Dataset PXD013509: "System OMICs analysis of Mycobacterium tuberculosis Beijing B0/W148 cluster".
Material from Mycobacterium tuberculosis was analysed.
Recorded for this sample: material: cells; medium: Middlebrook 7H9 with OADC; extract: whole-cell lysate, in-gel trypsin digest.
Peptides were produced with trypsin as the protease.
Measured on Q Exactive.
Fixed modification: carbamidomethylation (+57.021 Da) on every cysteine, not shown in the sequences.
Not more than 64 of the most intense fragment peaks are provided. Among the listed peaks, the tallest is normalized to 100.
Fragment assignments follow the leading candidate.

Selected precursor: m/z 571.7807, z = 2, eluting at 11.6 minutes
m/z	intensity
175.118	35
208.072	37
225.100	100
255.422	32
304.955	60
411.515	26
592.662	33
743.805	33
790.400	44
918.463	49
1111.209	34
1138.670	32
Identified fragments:
y1 175.118
y7 790.400
y8 918.463
b2 225.100
Leading candidate: SHQESQSIAR - 90%
Mods: none
Chemical formula: C45H75N17O18
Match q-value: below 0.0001
Residues the ladder does not order: S1-H2, E4-A9